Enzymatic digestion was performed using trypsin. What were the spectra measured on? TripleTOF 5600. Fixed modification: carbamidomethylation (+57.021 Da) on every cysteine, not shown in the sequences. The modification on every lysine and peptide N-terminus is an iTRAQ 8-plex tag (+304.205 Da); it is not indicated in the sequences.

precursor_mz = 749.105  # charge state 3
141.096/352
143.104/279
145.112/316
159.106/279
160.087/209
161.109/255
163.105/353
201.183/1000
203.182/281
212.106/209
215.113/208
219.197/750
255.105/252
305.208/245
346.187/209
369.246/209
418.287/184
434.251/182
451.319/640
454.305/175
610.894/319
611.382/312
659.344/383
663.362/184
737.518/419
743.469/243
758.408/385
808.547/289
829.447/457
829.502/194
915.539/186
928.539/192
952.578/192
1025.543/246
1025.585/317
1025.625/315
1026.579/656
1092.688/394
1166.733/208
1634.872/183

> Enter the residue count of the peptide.
17 residues in total.

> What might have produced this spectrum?
  KAVANQPVAVAIEGGGR (0.99)

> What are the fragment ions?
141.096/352 unknown
143.104/279 unknown
145.112/316 unknown
159.106/279 unknown
160.087/209 unknown
161.109/255 unknown
163.105/353 unknown
201.183/1000 unknown
203.182/281 unknown
212.106/209 unknown
215.113/208 y2-NH3
219.197/750 unknown
255.105/252 unknown
305.208/245 unknown
346.187/209 y4
369.246/209 unknown
418.287/184 unknown
434.251/182 unknown
451.319/640 unknown
454.305/175 b3(2+)
610.894/319 b6(2+)
611.382/312 unknown
659.344/383 y7
663.362/184 unknown
737.518/419 b1
743.469/243 unknown
758.408/385 y8
808.547/289 b2
829.447/457 y9
829.502/194 b11(2+)
915.539/186 unknown
928.539/192 y10
952.578/192 unknown
1025.543/246 unknown
1025.585/317 y11
1025.625/315 unknown
1026.579/656 unknown
1092.688/394 b5
1166.733/208 unknown
1634.872/183 unknown